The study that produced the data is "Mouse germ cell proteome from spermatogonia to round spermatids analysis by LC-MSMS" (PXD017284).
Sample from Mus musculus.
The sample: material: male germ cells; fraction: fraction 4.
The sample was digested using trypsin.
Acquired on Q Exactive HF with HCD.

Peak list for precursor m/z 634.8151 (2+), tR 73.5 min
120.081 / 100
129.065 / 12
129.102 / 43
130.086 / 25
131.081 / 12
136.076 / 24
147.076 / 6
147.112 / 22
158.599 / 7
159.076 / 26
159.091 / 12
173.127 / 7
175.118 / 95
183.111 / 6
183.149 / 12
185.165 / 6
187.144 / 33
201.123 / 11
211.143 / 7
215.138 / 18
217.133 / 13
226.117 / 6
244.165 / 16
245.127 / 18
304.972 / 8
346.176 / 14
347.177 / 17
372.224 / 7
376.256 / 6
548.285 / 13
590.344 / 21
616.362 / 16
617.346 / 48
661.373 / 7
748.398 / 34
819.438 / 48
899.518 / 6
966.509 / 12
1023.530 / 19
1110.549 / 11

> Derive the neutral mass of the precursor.
Take the m/z, subtract 1.00728, multiply what remains by 2, and you get 1267.616 Da.

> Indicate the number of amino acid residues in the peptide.
The peptide is 12 residues long.

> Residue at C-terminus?
R (arginine).

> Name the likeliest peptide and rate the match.
1. TGSGFASLLMER	confident

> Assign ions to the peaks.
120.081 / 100 Imm-F
129.065 / 12 none
129.102 / 43 none
130.086 / 25 none
131.081 / 12 a2
136.076 / 24 none
147.076 / 6 none
147.112 / 22 none
158.599 / 7 none
159.076 / 26 b2
159.091 / 12 none
173.127 / 7 int SL-CO
175.118 / 95 y1
183.111 / 6 int SL-H2O
183.149 / 12 none
185.165 / 6 none
187.144 / 33 none
201.123 / 11 int SL
211.143 / 7 none
215.138 / 18 none
217.133 / 13 none
226.117 / 6 none
244.165 / 16 none
245.127 / 18 none
304.972 / 8 none
346.176 / 14 none
347.177 / 17 none
372.224 / 7 none
376.256 / 6 none
548.285 / 13 y4
590.344 / 21 none
616.362 / 16 none
617.346 / 48 none
661.373 / 7 y5
748.398 / 34 y6
819.438 / 48 y7
899.518 / 6 none
966.509 / 12 y8
1023.530 / 19 y9
1110.549 / 11 y10

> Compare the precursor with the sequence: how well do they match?
The computed m/z is 634.8188; the error is therefore -5.8 ppm.

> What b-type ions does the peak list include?
b2.

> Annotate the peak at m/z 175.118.
The ion observed at m/z 175.118 is y1. It represents the last residue (R), charge 1+.

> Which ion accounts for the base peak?
m/z 120.081 represents Imm-F, namely the immonium ion of phenylalanine.